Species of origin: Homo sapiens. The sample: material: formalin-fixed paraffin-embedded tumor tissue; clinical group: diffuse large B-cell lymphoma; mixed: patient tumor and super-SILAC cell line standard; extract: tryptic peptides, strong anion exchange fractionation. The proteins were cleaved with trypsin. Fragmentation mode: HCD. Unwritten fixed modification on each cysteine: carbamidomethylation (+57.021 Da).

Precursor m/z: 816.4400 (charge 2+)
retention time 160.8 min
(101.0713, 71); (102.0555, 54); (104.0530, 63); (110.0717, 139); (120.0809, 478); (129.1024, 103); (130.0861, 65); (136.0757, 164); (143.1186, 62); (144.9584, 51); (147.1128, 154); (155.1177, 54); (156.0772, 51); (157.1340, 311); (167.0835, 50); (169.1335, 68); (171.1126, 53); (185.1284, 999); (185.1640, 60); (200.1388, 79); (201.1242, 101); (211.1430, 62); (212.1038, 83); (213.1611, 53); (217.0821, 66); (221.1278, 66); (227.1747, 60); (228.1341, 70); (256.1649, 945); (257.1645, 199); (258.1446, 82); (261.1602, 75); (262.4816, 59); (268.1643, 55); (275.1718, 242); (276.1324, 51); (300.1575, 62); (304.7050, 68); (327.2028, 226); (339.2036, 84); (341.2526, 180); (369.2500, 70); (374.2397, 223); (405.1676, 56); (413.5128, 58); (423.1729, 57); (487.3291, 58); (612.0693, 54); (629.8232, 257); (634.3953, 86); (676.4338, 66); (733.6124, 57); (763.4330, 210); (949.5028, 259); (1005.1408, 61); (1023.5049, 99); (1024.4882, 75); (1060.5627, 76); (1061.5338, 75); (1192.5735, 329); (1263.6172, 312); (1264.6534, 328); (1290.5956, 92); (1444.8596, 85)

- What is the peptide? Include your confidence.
  LAALADQWQ(+0.98)FLVQK
Match confidence: firm

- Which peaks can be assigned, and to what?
  b2 = 185.1284; b3 = 256.1649; imm. F = 120.0809; a2 = 157.1340; y7 = 949.5028; y2 = 275.1718; int(AALA) = 327.2028; y3 = 374.2397; y6 = 763.4330; a4 = 341.2526; y1 = 147.1128; y1-H2O = 129.1024; y5 = 634.3953; y2-NH3 = 258.1446; int(VQ-CO) = 200.1388; int(FL) = 261.1602; imm. Q = 101.0713; int(VQ) = 228.1341; b4 = 369.2500; y1-NH3 = 130.0861; int(LAD) = 300.1575; int(LV-CO) = 185.1640; y4 = 487.3291; int(LV) = 213.1611